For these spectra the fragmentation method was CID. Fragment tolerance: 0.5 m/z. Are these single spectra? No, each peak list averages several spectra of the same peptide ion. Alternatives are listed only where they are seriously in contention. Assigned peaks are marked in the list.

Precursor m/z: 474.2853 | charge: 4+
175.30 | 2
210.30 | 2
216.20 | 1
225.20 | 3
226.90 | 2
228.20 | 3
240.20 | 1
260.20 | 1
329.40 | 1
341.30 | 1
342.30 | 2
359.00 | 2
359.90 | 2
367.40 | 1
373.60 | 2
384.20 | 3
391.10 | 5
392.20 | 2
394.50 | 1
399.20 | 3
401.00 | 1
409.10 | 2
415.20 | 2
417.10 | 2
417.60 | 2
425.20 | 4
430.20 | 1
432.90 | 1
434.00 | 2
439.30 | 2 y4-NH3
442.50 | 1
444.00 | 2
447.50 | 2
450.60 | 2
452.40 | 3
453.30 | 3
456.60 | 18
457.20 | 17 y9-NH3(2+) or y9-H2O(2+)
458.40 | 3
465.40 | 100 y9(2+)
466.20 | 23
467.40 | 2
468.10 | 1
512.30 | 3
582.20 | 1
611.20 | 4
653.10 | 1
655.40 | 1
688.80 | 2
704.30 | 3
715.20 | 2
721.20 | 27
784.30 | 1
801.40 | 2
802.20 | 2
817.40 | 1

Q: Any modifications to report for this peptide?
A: Yes, the peptide is modified: oxidation on M14.

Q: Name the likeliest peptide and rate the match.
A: LIGVLSVGKPNAAM(+15.99)APVIK [95%]

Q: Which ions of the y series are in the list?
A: y9.